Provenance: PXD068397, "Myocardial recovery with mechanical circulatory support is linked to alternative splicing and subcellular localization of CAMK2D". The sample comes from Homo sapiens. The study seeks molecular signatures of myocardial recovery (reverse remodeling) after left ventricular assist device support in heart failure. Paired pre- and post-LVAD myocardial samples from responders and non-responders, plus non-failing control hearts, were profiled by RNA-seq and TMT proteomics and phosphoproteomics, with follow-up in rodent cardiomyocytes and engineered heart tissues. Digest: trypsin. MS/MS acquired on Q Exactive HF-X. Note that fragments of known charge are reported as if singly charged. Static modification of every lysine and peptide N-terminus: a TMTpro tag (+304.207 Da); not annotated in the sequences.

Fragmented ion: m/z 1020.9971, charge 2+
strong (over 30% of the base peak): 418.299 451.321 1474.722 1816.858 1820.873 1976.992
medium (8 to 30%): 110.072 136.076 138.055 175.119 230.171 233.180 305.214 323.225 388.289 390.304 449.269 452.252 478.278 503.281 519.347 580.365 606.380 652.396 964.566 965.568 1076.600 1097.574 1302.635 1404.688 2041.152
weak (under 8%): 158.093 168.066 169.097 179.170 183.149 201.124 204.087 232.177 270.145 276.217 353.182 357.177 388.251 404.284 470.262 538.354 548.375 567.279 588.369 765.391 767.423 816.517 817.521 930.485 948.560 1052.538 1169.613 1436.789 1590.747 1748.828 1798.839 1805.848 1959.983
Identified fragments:
| m/z | ion |
|---|---|
| 175.119 | y1 |
| 478.278 | y4 |
| 765.391 | y7 |
| 1052.538 | y10 |
| 1302.635 | y12 |
| 1474.722 | y14 |
| 452.252 | b1 |
| 567.279 | b2 |
| 158.093 | y1-NH3 |
| 503.281 | b2-CH4SO |
| 136.076 | immonium Y |
| 305.214 | whole tag |
Peptide call: M(+15.99)DATSYSSIASEFGVR
Assignment confidence: highly likely
Elemental formula: C81[13C]7H138N20[15N]2O31S
Calculated mass: 2039.9795 Da
Explained intensity: 19%
Backbone bonds with an ion: 7 of 15
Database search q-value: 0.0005
Observed mass: 2039.980 Da
Residues whose order the peaks leave open: A3-T4, S5-Y6, S7-I9, A10-E12, F13-V15